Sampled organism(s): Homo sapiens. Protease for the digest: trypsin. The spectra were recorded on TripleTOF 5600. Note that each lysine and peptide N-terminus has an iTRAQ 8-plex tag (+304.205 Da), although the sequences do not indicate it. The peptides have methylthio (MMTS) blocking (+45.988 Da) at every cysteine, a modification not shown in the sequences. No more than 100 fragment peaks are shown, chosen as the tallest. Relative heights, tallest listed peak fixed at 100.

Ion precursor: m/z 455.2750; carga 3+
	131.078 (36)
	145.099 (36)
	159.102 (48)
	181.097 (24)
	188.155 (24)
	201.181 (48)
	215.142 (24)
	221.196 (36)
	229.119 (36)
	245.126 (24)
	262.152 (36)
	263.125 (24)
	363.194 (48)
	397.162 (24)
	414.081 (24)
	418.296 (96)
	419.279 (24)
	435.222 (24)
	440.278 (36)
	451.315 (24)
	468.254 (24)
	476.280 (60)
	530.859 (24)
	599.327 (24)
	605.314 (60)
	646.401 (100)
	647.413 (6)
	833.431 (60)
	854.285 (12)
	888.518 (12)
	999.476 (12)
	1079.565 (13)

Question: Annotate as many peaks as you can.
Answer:
mz,ion
262.15,y2
363.19,y3
476.28,y4
605.31,y5
833.43,y7
418.30,b1
646.40,b3
888.52,b5
245.13,y2-NH3
229.12,int. LD

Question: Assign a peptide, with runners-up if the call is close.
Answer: LLDLELTSR [almost certain]